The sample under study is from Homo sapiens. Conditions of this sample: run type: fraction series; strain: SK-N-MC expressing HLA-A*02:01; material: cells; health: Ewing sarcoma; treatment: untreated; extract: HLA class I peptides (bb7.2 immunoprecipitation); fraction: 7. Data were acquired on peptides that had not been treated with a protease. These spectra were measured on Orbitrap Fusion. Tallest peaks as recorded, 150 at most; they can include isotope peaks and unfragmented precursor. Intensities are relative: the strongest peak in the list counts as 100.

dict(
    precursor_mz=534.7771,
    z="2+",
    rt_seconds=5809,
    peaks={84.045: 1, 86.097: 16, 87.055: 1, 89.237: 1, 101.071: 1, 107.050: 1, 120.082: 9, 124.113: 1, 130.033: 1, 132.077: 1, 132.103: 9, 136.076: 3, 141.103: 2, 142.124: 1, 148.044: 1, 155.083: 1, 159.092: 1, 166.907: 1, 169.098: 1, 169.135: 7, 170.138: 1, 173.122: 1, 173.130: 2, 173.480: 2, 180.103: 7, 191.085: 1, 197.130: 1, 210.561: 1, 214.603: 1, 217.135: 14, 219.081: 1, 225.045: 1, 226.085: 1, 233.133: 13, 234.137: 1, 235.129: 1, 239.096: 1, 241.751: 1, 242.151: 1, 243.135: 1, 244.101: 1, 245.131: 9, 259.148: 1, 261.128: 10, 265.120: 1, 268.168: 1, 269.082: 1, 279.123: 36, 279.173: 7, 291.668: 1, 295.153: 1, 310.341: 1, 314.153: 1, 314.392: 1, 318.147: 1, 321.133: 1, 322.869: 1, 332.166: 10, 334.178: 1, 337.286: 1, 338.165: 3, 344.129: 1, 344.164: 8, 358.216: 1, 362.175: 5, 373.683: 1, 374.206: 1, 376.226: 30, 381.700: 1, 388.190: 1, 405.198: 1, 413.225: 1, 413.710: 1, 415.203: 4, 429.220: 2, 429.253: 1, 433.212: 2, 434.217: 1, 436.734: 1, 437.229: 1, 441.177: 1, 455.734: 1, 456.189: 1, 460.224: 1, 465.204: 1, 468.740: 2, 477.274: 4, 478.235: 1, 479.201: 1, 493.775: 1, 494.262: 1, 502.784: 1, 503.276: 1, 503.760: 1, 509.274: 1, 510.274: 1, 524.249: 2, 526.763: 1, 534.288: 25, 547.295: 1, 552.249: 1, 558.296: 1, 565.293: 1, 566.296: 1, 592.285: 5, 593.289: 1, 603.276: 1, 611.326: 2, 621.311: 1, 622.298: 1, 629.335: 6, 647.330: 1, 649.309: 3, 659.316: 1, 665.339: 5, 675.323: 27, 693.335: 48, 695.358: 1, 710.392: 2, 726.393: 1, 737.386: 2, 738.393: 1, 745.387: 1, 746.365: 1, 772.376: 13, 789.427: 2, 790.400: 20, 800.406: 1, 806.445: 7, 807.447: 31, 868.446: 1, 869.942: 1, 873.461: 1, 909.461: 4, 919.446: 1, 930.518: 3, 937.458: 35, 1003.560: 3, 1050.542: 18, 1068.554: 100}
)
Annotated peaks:
132.103: y1
279.173: y2
376.226: y3
477.274: y4
737.386: y6
261.128: b2
332.166: b3
429.220: b4
592.285: b5
693.335: b6
937.458: b8
358.216: y3-H2O
197.130: b2-CH4SO
268.168: b3-CH4SO
314.153: b3-H2O
629.335: b6-CH4SO
675.323: b6-H2O
726.393: b7-CH4SO
772.376: b7-H2O
873.461: b8-CH4SO
919.446: b8-H2O
233.133: a2
665.339: a6
909.461: a8
1068.554: prec
141.103: int AP-CO
169.098: int AP
191.085: int M[+15.9949]A-CO
217.135: int PF-CO
219.081: int M[+15.9949]A
245.131: int PF
265.120: int YT
344.164: int PYT-H2O
362.175: int PYT
433.212: int APYT
479.201: int M[+15.9949]APY
86.097: imm. L/I
120.082: imm. F
136.076: imm. Y
234.137: a2 M+1
434.217: int APYT M+1
593.289: b5 M+1
738.393: y6 M+1
Match: LM[+15.9949]APYTPFL
Estimated confidence: 99%
Mods: oxidation on M2
Chemical formula: C52H77N9O13S
Calculated monoisotopic mass: 1067.5362 Da
Intensity explained: 63%
Protein match: Isoleucine--tRNA ligase, cytoplasmic (IARS1, P41252)
Organism: Homo sapiens